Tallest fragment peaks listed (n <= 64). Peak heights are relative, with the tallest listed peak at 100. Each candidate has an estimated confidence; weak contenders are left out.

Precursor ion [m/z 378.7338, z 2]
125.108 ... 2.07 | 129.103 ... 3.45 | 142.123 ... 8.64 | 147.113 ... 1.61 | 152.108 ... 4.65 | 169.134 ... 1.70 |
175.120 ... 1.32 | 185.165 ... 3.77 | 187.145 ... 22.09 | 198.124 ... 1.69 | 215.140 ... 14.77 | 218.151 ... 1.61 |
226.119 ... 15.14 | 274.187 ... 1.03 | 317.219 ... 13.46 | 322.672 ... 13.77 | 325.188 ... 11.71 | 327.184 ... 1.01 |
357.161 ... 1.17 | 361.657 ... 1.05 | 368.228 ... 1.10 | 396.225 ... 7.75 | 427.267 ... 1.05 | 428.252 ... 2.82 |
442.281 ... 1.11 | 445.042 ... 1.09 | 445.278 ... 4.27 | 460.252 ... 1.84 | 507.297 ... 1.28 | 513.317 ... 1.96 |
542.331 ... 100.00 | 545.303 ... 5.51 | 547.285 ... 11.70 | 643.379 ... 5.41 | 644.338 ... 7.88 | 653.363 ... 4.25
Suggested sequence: LTPQVAK
Certainty: 99%
Elemental formula: C34H61N9O10
Monoisotopic mass: 755.4541 Da
Mass error: -1.4 ppm
Share of listed intensity explained: 73%
Bond coverage: 6 of 6
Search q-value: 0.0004
Residues the ladder does not order: none
Assigned peaks: 542.331 y5 | 187.145 a2 | 226.119 internal PQ | 215.140 b2 | 317.219 y3 | 325.188 internal PQV | 396.225 internal PQVA | 643.379 y6 | 445.278 y4 | 129.103 y1-H2O | 428.252 y4-NH3 | 198.124 internal PQ-CO | 147.113 y1 | 218.151 y2 | 427.267 y4-H2O

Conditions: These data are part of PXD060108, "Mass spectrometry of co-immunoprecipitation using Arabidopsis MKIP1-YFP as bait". The sample derives from Arabidopsis thaliana. Conditions of this sample: strain: Col-0; extract: anti-YFP co-immunoprecipitate. The peptides come from proteins digested with trypsin. Measured on Q Exactive. Fragment m/z values are singly charged equivalents where a charge could be assigned, and as recorded otherwise.